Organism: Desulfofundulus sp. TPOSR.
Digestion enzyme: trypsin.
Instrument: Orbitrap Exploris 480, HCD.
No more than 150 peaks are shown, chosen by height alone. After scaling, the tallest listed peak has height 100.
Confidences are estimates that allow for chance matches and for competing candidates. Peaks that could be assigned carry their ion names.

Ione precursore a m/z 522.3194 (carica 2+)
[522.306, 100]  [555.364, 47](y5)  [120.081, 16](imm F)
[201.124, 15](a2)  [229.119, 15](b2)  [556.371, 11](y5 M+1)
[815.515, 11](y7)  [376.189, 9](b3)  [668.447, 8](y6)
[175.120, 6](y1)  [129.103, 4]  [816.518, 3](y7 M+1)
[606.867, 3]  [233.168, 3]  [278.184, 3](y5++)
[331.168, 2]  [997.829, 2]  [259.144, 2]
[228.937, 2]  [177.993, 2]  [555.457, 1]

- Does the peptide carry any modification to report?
  None to report.

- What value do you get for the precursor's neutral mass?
  1042.624 Da, calculated as (m/z − 1.00728) × 2.

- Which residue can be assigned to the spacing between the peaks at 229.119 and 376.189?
  Gap: 147.070 | Match: phenylalanine (F) | Residue mass: 147.068

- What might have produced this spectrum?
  {"DLFIPLLGR": 0.98}

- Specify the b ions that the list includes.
  b2 and b3.

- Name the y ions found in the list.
  y1, y5, y6 and y7.

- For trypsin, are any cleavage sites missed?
  No.